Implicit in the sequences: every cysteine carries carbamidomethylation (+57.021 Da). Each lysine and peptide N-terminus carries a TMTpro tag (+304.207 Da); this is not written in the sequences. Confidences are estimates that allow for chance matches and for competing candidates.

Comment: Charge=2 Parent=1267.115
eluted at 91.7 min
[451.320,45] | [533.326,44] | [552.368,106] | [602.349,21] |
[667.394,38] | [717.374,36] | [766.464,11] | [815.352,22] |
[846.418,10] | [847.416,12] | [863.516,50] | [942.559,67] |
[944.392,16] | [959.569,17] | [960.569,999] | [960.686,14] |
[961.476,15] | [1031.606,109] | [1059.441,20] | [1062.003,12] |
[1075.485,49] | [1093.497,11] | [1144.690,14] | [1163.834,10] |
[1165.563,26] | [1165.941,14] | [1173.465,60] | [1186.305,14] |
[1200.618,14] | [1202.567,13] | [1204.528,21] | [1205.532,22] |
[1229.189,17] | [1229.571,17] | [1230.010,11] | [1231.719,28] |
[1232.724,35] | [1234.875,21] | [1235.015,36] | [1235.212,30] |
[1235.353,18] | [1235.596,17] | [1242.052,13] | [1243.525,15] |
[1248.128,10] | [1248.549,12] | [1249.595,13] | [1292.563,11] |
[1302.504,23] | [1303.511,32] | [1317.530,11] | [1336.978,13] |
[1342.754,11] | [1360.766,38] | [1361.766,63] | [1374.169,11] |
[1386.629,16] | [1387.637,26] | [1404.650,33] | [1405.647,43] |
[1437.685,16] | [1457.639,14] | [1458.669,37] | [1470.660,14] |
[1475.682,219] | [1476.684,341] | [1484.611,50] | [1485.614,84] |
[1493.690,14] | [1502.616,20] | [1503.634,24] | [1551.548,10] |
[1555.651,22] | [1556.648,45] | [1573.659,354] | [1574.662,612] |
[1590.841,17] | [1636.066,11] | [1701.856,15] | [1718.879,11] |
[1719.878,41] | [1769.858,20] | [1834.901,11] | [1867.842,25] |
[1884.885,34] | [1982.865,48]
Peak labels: 451.320 [y(1)]; 552.368 [y(2)]; 667.394 [y(3)]; 766.464 [y(4)]; 863.516 [y(5)]; 960.569 [y(6)]; 1031.606 [y(7)]; 1144.690 [y(8)]; 1231.719 [y(9)]; 1360.766 [y(10)]; 1718.879 [y(13)]; 533.326 [b(2)]; 815.352 [b(4)]; 944.392 [b(5)]; 1173.465 [b(7)]; 1302.504 [b(8)]; 1502.616 [b(10)]; 1573.659 [b(11)]; 942.559 [y(6)-H2O]; 1342.754 [y(10)-H2O]; 1701.856 [y(13)-NH3]; 602.349 [b(3)-H3PO4]; 717.374 [b(4)-H3PO4]; 846.418 [b(5)-H3PO4]; 1075.485 [b(7)-H3PO4]; 1204.528 [b(8)-H3PO4]; 1404.650 [b(10)-H3PO4]; 1484.611 [b(10)-H2O]; 1475.682 [b(11)-H3PO4]; 1555.651 [b(11)-H2O]; 1205.532 [b(8)-H3PO4 isotope]; 1232.724 [y(9) isotope]; 1303.511 [b(8) isotope]; 1361.766 [y(10) isotope]; 1405.647 [b(10)-H3PO4 isotope]; 1476.684 [b(11)-H3PO4 isotope]; 1485.614 [b(10)-H2O isotope]; 1574.662 [b(11) isotope]
Suggested sequence: IDS[Phospho]DENDESLAPPVDTK
ID confidence: 99%
Modified residues: phosphorylation on S3
Elemental formula: C92[13C]14H172N21[15N]4O43P
Theoretical neutral mass: 2532.2130 Da
Matched intensity: 81%
Protein match: Uncharacterized protein (PF3D7_0416200, Q8I1S5)
Measured neutral mass: 2532.215 Da
Stretches of unproven order: I1-D2, S3-D4, N6-D7

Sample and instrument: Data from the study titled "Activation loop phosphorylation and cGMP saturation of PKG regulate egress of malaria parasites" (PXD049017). Biological source: Plasmodium falciparum 3D7. The sample: strain: 3D7; material: schizonts; treatment: compound 2 for 2 h then washout for 15 min; extract: phosphopeptides (SMOAC TiO2 and Fe-NTA), high pH reversed-phase fraction; tmt mix: PKG-GFP control, pkg T695A and pkg T695E lines (rapamycin treated), 3 biological x 2 technical replicates; fraction: 4. Digestion of the proteins employed trypsin. The mass spectrometer used was Orbitrap Eclipse, with CID as the fragmentation method.